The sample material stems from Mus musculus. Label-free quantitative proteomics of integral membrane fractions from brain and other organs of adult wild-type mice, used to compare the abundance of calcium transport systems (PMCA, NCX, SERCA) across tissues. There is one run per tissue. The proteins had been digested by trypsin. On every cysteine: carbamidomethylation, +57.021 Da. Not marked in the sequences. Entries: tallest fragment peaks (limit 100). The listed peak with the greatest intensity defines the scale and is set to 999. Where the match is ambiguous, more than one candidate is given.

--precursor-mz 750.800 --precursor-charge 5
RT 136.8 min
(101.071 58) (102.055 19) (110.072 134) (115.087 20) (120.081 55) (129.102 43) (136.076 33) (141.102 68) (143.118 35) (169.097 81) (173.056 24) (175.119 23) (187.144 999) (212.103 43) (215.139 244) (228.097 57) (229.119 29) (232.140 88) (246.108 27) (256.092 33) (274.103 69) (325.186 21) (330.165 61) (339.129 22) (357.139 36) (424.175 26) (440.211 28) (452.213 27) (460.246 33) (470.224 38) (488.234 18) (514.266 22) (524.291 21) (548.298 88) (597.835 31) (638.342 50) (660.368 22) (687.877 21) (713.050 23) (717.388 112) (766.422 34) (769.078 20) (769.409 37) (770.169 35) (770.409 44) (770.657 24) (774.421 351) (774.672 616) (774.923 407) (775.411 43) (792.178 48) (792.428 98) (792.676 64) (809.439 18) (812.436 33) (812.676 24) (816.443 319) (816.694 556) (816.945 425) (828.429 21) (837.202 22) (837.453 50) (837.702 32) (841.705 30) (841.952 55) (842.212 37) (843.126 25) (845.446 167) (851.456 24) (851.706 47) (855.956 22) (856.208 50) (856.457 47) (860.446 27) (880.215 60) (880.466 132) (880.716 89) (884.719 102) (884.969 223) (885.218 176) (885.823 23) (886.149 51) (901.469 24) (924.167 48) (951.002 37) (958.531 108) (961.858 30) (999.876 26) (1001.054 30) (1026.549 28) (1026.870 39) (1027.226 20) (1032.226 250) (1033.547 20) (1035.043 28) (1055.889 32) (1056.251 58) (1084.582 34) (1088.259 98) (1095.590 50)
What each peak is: imm. Q at 101.071, imm. E at 102.055, imm. H at 110.072, imm. Y at 136.076, y1 at 175.119, a2 at 187.144, b2 at 215.139, y2 at 232.140, int. DGT-H2O at 256.092, int. DGT at 274.103, int. PNI at 325.186, b3 at 330.165, int. PNID at 440.211, y4 at 460.246, b5-H2O at 470.224, b5 at 488.234, y10 2+ at 548.298, y11 2+ at 597.835, y6 at 660.368, y7 at 717.388, y20 3+ at 766.422, y21 3+ at 809.439, y8-NH3 at 828.429, y22 3+ at 843.126, y8 at 845.446, y23 3+ at 885.823, y24 3+ at 924.167, y9 at 958.531, y25 3+ at 961.858, y26 3+ at 999.876, y27 3+ at 1032.226, y29 3+ at 1088.259, y10 at 1095.590
Candidate sequences:
- TLDGTPAPNIDKTELVERTEYLVVHLQGSLVEGR [0.99]
Molecular formula: C164H269N45O55
Theoretical neutral mass: 3748.9636 Da
Protein match: Aminopeptidase N (Anpep, P97449)
Measured neutral mass: 3748.964 Da